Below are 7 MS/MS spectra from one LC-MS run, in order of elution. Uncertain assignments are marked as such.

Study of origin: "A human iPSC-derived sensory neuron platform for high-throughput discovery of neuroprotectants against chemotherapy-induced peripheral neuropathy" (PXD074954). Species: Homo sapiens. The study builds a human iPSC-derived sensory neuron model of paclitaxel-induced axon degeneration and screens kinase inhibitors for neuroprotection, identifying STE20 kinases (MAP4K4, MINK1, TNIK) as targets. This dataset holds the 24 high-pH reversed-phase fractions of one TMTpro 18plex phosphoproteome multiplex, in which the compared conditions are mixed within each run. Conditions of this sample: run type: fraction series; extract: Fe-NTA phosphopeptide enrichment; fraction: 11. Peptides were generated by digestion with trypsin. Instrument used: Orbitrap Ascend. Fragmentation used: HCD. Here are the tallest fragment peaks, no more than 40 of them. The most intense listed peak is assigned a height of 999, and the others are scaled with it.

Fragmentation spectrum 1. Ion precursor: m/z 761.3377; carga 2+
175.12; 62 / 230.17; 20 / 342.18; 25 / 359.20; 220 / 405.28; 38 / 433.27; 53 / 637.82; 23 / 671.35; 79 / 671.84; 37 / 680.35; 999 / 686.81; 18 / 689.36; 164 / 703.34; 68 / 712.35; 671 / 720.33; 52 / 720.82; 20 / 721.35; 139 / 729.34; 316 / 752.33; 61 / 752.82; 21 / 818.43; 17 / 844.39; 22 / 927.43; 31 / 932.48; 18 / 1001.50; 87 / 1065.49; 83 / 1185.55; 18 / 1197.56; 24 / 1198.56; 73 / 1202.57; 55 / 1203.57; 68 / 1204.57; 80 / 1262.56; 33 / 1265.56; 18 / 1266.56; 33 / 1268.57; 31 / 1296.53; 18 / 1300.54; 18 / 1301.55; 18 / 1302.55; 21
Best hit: [TMTpro]-QM[Oxidation]SSQNS[Phospho]PSR [fair, 70%]; else [TMTpro]-QM[Oxidation]S[Phospho]SQNSPSR [speculative, 10%]; else [TMTpro]-QM[Oxidation]SS[Phospho]QNSPSR [speculative, 10%]
The site of the modification is ambiguous.
Organism: Homo sapiens
Measured neutral mass: 1520.661 Da
Ions assigned (best match):
175.12; 62 y1 / 230.17; 20 ? / 342.18; 25 y3-NH3 / 359.20; 220 y3 / 405.28; 38 a1 / 433.27; 53 b1 / 637.82; 23 ? / 671.35; 79 ? / 671.84; 37 ? / 680.35; 999 ? / 686.81; 18 ? / 689.36; 164 ? / 703.34; 68 ? / 712.35; 671 p-H3PO4 2+ / 720.33; 52 ? / 720.82; 20 ? / 721.35; 139 ? / 729.34; 316 p-CH4SO 2+ / 752.33; 61 p-H2O 2+ / 752.82; 21 p-NH3 2+ / 818.43; 17 b5-CH4SO / 844.39; 22 y8-H3PO4 / 927.43; 31 ? / 932.48; 18 b6-CH4SO / 1001.50; 87 ? / 1065.49; 83 b7-H3PO4 / 1185.55; 18 ? / 1197.56; 24 ? / 1198.56; 73 ? / 1202.57; 55 ? / 1203.57; 68 ? / 1204.57; 80 ? / 1262.56; 33 ? / 1265.56; 18 ? / 1266.56; 33 ? / 1268.57; 31 ? / 1296.53; 18 ? / 1300.54; 18 ? / 1301.55; 18 ? / 1302.55; 21 ?

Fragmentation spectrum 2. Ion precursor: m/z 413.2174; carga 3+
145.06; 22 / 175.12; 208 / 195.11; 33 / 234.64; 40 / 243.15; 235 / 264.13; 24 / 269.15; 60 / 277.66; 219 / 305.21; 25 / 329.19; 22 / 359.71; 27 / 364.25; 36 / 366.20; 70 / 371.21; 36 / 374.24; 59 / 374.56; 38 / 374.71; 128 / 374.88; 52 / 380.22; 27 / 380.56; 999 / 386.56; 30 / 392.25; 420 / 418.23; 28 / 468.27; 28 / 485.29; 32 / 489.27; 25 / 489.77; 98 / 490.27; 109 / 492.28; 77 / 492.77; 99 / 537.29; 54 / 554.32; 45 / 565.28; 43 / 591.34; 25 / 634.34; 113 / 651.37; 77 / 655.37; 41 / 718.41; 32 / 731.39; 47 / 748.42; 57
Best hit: [TMTpro]-SPPS[Phospho]PGRR [good, 95%]
Molecular formula: C43[13C]7H86N15[15N]2O17P
Cleavages seen: 3 of 7
Organism: Homo sapiens
Measured neutral mass: 1236.630 Da
Residues the ladder does not order: P2-S4, P5-R7
Ions assigned:
145.06; 22 ? / 175.12; 208 y1 / 195.11; 33 PP internal / 234.64; 40 y4-NH3 2+ / 243.15; 235 y4 2+ / 264.13; 24 ? / 269.15; 60 ? / 277.66; 219 y5-H3PO4 2+ / 305.21; 25 cleaved tag / 329.19; 22 ? / 359.71; 27 ? / 364.25; 36 a1 / 366.20; 70 ? / 371.21; 36 y3-NH3 / 374.24; 59 ? / 374.56; 38 ? / 374.71; 128 y7-H3PO4 2+ / 374.88; 52 ? / 380.22; 27 ? / 380.56; 999 p-H3PO4 3+ / 386.56; 30 ? / 392.25; 420 b1 / 418.23; 28 ? / 468.27; 28 y4-NH3 / 485.29; 32 y4 / 489.27; 25 ? / 489.77; 98 ? / 490.27; 109 ? / 492.28; 77 ? / 492.77; 99 ? / 537.29; 54 ? / 554.32; 45 y5-H3PO4 / 565.28; 43 ? / 591.34; 25 ? / 634.34; 113 ? / 651.37; 77 y6-H3PO4 / 655.37; 41 b4-H3PO4 / 718.41; 32 ? / 731.39; 47 ? / 748.42; 57 y7-H3PO4

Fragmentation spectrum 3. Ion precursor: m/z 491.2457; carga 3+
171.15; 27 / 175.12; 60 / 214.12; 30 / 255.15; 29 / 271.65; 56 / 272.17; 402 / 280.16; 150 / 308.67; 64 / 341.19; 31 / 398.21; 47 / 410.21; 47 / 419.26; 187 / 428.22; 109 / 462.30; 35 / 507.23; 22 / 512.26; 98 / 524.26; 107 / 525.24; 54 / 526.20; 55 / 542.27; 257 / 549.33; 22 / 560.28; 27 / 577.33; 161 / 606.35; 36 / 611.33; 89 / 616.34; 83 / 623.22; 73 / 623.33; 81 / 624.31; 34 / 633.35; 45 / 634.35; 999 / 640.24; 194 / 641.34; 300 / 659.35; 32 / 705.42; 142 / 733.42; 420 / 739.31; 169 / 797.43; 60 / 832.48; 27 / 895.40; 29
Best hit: [TMTpro]-NASGVVNSS[Phospho]PR [good, 95%]
Molecular formula: C51[13C]7H100N17[15N]2O23P
Cleavages seen: 8 of 10
Organism: Homo sapiens
Measured neutral mass: 1470.715 Da
Residues the ladder does not order: A2-S3, S8-S9
Ions assigned:
171.15; 27 ? / 175.12; 60 y1 / 214.12; 30 VN internal / 255.15; 29 y2-NH3 / 271.65; 56 ? / 272.17; 402 y2 / 280.16; 150 ? / 308.67; 64 ? / 341.19; 31 y3-H3PO4 / 398.21; 47 ? / 410.21; 47 ? / 419.26; 187 b1 / 428.22; 109 y4-H3PO4 / 462.30; 35 a2 / 507.23; 22 ? / 512.26; 98 ? / 524.26; 107 ? / 525.24; 54 ? / 526.20; 55 y4 / 542.27; 257 y5-H3PO4 / 549.33; 22 a3 / 560.28; 27 ? / 577.33; 161 b3 / 606.35; 36 a4 / 611.33; 89 ? / 616.34; 83 b4-H2O / 623.22; 73 y5-NH3 / 623.33; 81 ? / 624.31; 34 ? / 633.35; 45 ? / 634.35; 999 b4 / 640.24; 194 y5 / 641.34; 300 y6-H3PO4 / 659.35; 32 ? / 705.42; 142 a5 / 733.42; 420 b5 / 739.31; 169 y6 / 797.43; 60 y8-H3PO4 / 832.48; 27 b6 / 895.40; 29 y8

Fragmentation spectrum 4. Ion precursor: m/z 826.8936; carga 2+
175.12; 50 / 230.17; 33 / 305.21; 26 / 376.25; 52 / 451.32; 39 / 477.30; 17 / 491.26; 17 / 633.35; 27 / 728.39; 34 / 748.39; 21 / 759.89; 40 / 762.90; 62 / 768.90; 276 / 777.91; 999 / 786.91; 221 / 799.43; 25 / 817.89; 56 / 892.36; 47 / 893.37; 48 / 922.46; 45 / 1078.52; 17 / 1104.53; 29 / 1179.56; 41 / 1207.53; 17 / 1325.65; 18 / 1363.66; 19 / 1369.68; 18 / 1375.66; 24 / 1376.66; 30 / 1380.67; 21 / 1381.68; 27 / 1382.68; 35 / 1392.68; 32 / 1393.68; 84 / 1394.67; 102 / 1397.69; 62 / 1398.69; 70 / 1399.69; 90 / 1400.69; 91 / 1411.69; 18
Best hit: [TMTpro]-ATSS[Phospho]SSGSLSATGR [tentative, 50%]; else [TMTpro]-ATS[Phospho]SSSGSLSATGR [speculative, 35%]
The site of the modification is ambiguous.
Organism: Homo sapiens
Measured neutral mass: 1651.773 Da
Ions assigned (best match):
175.12; 50 y1 / 230.17; 33 ? / 305.21; 26 cleaved tag / 376.25; 52 b1 / 451.32; 39 ? / 477.30; 17 b2 / 491.26; 17 y5 / 633.35; 27 b4-H3PO4 / 728.39; 34 ? / 748.39; 21 y8 / 759.89; 40 ? / 762.90; 62 ? / 768.90; 276 ? / 777.91; 999 p-H3PO4 2+ / 786.91; 221 ? / 799.43; 25 ? / 817.89; 56 p-H2O 2+ / 892.36; 47 ? / 893.37; 48 ? / 922.46; 45 y10 / 1078.52; 17 y12-H3PO4 / 1104.53; 29 ? / 1179.56; 41 y13-H3PO4 / 1207.53; 17 ? / 1325.65; 18 ? / 1363.66; 19 ? / 1369.68; 18 ? / 1375.66; 24 ? / 1376.66; 30 ? / 1380.67; 21 ? / 1381.68; 27 ? / 1382.68; 35 ? / 1392.68; 32 ? / 1393.68; 84 ? / 1394.67; 102 ? / 1397.69; 62 ? / 1398.69; 70 ? / 1399.69; 90 ? / 1400.69; 91 ? / 1411.69; 18 ?

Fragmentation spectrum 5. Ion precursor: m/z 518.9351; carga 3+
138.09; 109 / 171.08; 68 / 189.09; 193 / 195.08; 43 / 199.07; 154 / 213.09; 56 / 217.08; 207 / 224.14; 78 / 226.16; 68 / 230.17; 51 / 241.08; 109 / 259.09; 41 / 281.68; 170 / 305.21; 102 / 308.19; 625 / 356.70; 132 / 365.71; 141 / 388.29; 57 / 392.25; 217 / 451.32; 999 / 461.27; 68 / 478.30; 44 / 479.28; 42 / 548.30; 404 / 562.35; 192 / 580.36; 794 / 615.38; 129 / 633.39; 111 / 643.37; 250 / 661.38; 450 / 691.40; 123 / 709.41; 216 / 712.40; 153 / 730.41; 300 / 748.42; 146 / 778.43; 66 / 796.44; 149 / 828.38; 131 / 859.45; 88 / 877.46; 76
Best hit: [TMTpro]-SSS[Phospho]ISEEK[TMTpro] [good, 95%]
Molecular formula: C50[13C]14H110N11[15N]4O26P
Cleavages seen: 6 of 7
Organism: Homo sapiens
Measured neutral mass: 1553.783 Da
Residues the ladder does not order: S3-I4
Ions assigned:
138.09; 109 ? / 171.08; 68 ? / 189.09; 193 SE-CO internal / 195.08; 43 ? / 199.07; 154 SE-H2O internal / 213.09; 56 ? / 217.08; 207 SE internal / 224.14; 78 ? / 226.16; 68 y1 2+ / 230.17; 51 ? / 241.08; 109 EE-H2O internal / 259.09; 41 EE internal / 281.68; 170 y2-H2O 2+ / 305.21; 102 cleaved tag / 308.19; 625 ? / 356.70; 132 ? / 365.71; 141 ? / 388.29; 57 ? / 392.25; 217 b1 / 451.32; 999 y1 / 461.27; 68 b2-H2O / 478.30; 44 ? / 479.28; 42 b2 / 548.30; 404 b3-H3PO4 / 562.35; 192 y2-H2O / 580.36; 794 y2 / 615.38; 129 ? / 633.39; 111 ? / 643.37; 250 ? / 661.38; 450 b4-H3PO4 / 691.40; 123 y3-H2O / 709.41; 216 y3 / 712.40; 153 ? / 730.41; 300 ? / 748.42; 146 b5-H3PO4 / 778.43; 66 y4-H2O / 796.44; 149 y4 / 828.38; 131 b5-H2O / 859.45; 88 ? / 877.46; 76 b6-H3PO4

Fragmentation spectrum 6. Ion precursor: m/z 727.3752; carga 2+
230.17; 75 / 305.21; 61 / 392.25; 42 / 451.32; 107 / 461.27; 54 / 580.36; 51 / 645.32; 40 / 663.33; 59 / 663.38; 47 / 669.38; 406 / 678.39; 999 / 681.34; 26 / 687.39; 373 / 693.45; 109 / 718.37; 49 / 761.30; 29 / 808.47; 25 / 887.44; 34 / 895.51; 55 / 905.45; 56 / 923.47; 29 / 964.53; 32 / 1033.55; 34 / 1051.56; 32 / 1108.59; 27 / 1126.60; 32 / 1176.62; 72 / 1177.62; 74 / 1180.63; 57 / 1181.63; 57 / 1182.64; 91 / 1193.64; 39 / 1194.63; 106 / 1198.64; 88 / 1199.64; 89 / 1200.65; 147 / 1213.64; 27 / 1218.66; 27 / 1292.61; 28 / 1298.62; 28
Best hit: [TMTpro]-SS[Phospho]SDLEK[TMTpro] [good, 95%]
Molecular formula: C46[13C]14H103N10[15N]4O24P
Cleavages seen: 6 of 6
Organism: Homo sapiens
Measured neutral mass: 1452.736 Da
Residues the ladder does not order: none
Ions assigned:
230.17; 75 ? / 305.21; 61 cleaved tag / 392.25; 42 b1 / 451.32; 107 y1 / 461.27; 54 b2-H3PO4 / 580.36; 51 y2 / 645.32; 40 ? / 663.33; 59 b4-H3PO4 / 663.38; 47 ? / 669.38; 406 ? / 678.39; 999 p-H3PO4 2+ / 681.34; 26 ? / 687.39; 373 ? / 693.45; 109 y3 / 718.37; 49 p-H2O 2+ / 761.30; 29 b4 / 808.47; 25 y4 / 887.44; 34 ? / 895.51; 55 y5 / 905.45; 56 b6-H3PO4 / 923.47; 29 ? / 964.53; 32 y6-H3PO4 / 1033.55; 34 ? / 1051.56; 32 ? / 1108.59; 27 ? / 1126.60; 32 ? / 1176.62; 72 ? / 1177.62; 74 ? / 1180.63; 57 ? / 1181.63; 57 ? / 1182.64; 91 ? / 1193.64; 39 ? / 1194.63; 106 ? / 1198.64; 88 ? / 1199.64; 89 ? / 1200.65; 147 ? / 1213.64; 27 ? / 1218.66; 27 ? / 1292.61; 28 ? / 1298.62; 28 ?

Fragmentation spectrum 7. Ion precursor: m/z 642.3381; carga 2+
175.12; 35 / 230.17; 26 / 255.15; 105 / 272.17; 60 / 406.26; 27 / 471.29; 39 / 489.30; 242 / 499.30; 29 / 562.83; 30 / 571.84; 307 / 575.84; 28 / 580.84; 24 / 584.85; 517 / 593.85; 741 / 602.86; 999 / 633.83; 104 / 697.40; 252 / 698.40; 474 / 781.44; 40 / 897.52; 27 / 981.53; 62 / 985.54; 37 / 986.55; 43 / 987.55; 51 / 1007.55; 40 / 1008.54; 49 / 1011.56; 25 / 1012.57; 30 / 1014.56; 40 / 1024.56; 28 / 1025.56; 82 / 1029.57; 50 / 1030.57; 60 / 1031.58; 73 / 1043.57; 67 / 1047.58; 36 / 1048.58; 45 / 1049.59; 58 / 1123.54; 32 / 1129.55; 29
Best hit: [TMTpro]-TT[Phospho]PTGGLPR [firm, 98%]
Molecular formula: C46[13C]7H92N13[15N]2O19P
Cleavages seen: 5 of 8
Organism: Homo sapiens
Measured neutral mass: 1282.662 Da
Residues the ladder does not order: P3-T4, G5-L7
Ions assigned:
175.12; 35 y1 / 230.17; 26 ? / 255.15; 105 y2-NH3 / 272.17; 60 y2 / 406.26; 27 b1 / 471.29; 39 ? / 489.30; 242 b2-H3PO4 / 499.30; 29 y5 / 562.83; 30 ? / 571.84; 307 ? / 575.84; 28 ? / 580.84; 24 ? / 584.85; 517 ? / 593.85; 741 ? / 602.86; 999 ? / 633.83; 104 ? / 697.40; 252 y7 / 698.40; 474 ? / 781.44; 40 ? / 897.52; 27 ? / 981.53; 62 ? / 985.54; 37 ? / 986.55; 43 ? / 987.55; 51 ? / 1007.55; 40 ? / 1008.54; 49 ? / 1011.56; 25 ? / 1012.57; 30 ? / 1014.56; 40 ? / 1024.56; 28 ? / 1025.56; 82 ? / 1029.57; 50 ? / 1030.57; 60 ? / 1031.58; 73 ? / 1043.57; 67 ? / 1047.58; 36 ? / 1048.58; 45 ? / 1049.59; 58 ? / 1123.54; 32 ? / 1129.55; 29 ?